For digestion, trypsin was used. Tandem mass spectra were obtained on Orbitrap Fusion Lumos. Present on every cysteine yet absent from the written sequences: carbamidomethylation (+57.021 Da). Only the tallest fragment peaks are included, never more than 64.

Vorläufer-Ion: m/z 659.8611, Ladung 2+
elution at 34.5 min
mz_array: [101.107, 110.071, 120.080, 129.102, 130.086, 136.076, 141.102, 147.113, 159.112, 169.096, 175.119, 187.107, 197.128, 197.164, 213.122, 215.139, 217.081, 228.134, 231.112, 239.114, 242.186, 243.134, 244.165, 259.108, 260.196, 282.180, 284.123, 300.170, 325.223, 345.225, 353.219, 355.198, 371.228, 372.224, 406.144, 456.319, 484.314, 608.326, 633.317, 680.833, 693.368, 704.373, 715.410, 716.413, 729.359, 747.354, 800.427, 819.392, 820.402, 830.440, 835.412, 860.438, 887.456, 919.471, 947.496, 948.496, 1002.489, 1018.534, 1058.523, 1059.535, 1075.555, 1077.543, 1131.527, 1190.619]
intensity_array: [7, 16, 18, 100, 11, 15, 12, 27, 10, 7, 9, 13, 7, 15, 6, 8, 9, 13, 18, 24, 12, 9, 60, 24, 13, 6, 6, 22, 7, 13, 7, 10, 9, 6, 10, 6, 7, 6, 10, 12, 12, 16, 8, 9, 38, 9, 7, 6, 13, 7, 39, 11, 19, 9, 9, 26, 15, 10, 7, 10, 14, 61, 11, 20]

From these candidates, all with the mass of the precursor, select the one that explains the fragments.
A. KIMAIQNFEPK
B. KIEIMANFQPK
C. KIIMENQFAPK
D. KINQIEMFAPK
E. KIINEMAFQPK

Candidate B. Matched b and y ions by option: 6 for A, 14 for B, 7 for C, 6 for D and 9 for E.

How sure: confident, 99%
Marked peaks: 101.107 [a1], 120.080 [imm F], 129.102 [y1-H2O], 130.086 [y1-NH3], 147.113 [y1], 242.186 [b2], 244.165 [y2], 353.219 [b3-H2O], 355.198 [y3-NH3], 371.228 [b3], 372.224 [y3], 456.319 [a4], 484.314 [b4], 704.373 [y6], 800.427 [b7], 835.412 [y7], 947.496 [b8], 948.496 [y8], 1059.535 [y9-H2O], 1075.555 [b9], 1077.543 [y9], 1190.619 [y10]